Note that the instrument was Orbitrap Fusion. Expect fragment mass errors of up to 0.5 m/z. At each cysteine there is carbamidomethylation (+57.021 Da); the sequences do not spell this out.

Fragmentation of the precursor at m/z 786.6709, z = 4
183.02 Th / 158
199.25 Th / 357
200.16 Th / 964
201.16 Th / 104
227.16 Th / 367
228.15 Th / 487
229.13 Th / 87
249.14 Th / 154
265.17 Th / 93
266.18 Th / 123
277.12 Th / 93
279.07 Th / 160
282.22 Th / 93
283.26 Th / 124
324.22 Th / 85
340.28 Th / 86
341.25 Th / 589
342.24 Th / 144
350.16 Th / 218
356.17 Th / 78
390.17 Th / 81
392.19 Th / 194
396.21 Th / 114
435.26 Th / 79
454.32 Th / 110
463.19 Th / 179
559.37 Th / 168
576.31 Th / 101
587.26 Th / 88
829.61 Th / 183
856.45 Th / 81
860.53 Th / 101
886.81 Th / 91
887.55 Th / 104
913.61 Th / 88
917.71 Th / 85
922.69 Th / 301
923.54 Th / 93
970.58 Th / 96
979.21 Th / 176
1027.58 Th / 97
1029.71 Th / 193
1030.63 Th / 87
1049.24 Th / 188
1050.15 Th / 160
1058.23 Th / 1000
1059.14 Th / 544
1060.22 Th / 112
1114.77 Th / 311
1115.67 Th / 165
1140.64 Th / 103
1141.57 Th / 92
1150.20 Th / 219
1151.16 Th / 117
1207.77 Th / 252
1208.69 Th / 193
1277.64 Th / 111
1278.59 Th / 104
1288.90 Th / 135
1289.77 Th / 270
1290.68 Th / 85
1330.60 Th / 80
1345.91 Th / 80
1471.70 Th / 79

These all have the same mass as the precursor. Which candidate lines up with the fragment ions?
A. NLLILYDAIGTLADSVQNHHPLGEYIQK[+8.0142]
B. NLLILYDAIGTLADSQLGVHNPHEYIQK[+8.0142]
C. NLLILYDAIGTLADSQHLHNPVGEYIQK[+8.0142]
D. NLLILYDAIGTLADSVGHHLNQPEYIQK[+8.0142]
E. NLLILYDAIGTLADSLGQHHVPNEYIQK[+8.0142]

Best fit: D

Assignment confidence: 0.99
What each peak is:
* 200.16 = a_2
* 228.15 = b_2
* 265.17 = y_2-18
* 266.18 = y_2-17
* 283.26 = y_2
* 324.22 = b_3-17
* 341.25 = b_3
* 396.21 = y_3
* 454.32 = b_4
* 559.37 = y_4
* 829.61 = y_14(2+)
* 886.81 = y_15(2+)
* 913.61 = y_7
* 922.69 = y_16(2+)
* 979.21 = y_17(2+)
* 1027.58 = y_8
* 1029.71 = b_9 or y_18(2+)
* 1049.24 = y_19-18(2+)
* 1058.23 = y_19(2+)
* 1114.77 = y_20(2+)
* 1140.64 = y_9
* 1141.57 = y_9+i
* 1150.20 = y_21(2+)
* 1207.77 = y_22(2+)
* 1277.64 = y_10
* 1278.59 = y_10+i
* 1345.91 = y_24(2+)
* 1471.70 = y_12